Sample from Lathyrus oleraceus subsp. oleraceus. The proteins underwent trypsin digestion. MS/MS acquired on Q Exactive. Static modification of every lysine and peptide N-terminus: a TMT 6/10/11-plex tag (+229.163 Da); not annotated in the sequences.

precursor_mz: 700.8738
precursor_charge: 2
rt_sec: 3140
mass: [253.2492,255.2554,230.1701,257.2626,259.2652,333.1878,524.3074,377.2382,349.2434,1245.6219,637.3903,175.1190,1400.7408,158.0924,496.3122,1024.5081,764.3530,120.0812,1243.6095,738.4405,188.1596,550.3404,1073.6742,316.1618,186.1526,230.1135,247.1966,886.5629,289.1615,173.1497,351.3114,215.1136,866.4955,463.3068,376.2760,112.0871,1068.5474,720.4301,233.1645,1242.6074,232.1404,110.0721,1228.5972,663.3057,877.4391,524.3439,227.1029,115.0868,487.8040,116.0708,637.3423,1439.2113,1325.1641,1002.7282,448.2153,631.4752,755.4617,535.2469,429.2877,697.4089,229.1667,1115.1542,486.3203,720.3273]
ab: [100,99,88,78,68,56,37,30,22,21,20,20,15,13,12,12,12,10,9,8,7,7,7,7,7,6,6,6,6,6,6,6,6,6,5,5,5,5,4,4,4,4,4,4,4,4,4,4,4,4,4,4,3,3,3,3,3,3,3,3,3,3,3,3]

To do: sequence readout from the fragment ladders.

Precursor record: m/z 700.8738 | charge 2+ | neutral mass 1399.733 Da.

y series, C-terminal residue first, counted from water plus a proton (19.018):
y1 175.1190: +156.1012 = R
y2 232.1404: +57.0214 = G
y3 333.1878: +101.0474 = T
y4 448.2153: +115.0275 = D
y5 535.2469: +87.0316 = S
y6 663.3057: +128.0588 = Q
y7 764.3530: +101.0473 = T
y8 877.4391: +113.0861 = L/I
y9 1024.5081: +147.0690 = F
Remainder from the last y ion to MH+: 376.23 = F with the terminal +229.16

b ions: N-terminus first, starting mass one proton (1.007):
b1 377.2382: +376.2309 = F with the terminal +229.16
b2 524.3074: +147.0692 = F
b3 637.3903: +113.0829 = L/I
b4 738.4405: +101.0502 = T
b5 866.4955: +128.0550 = Q
b7 1068.5474: +202.0519 = a gap that fits D + S (order open)
From the end of the b ladder to the whole peptide (MH+, less water): 314.18 = a gap (residues unknown)

FFITQSDTGR, calculated mass 1399.730 Da, is the peptide that was matched. The mass differences alone cannot distinguish L from I.

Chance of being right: 0.99
Annotation: 112.09 (imm. R-NH3) | 120.08 (imm. F) | 158.09 (y1-NH3) | 175.12 (y1) | 215.11 (y2-NH3) | 230.17 (cleaved tag) | 232.14 (y2) | 316.16 (y3-NH3) | 333.19 (y3) | 349.24 (a1) | 377.24 (b1) | 448.22 (y4) | 496.31 (a2) | 524.31 (b2) | 535.25 (y5) | 637.39 (b3) | 663.31 (y6) | 720.43 (b4-H2O) | 738.44 (b4) | 764.35 (y7) | 866.50 (b5) | 877.44 (y8) | 1024.51 (y9) | 1068.55 (b7) | 1400.74 (parent)